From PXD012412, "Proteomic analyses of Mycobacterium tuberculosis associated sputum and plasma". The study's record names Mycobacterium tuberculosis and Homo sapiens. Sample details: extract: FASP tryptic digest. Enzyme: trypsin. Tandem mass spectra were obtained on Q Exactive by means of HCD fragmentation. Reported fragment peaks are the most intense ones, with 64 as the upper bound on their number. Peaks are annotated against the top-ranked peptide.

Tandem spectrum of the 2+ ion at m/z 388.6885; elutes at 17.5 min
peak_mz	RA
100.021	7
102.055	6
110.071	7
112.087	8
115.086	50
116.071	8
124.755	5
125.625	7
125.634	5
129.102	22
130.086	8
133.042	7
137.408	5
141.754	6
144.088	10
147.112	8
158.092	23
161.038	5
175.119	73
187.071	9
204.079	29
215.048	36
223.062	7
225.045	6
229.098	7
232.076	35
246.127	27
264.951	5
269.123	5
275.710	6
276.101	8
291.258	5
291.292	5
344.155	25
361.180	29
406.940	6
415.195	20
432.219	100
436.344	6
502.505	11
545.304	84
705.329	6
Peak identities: 175.12: y1 +R; 361.18: y3 +GE; 432.22: y4 +A; 545.30: y5 +I; 705.33: y6 +C(cam); 232.08: b2 +AC(cam); 158.09: y1-NH3; 344.16: y3-NH3; 415.20: y4-NH3; 204.08: a2; 187.07: internal-GE; 102.06: E immonium; 112.09: R-NH3 immonium; 133.04: C(cam) immonium
Suggested sequence: AC(cam)IAGER 0.99
Modifications: carbamidomethylation on C2
Formula: C30H53N11O11S
Calculated mass: 775.3647 Da
Precursor error: -2.9 ppm
Observed mass: 775.362 Da
Order not fixed by the main ion series: G5-E6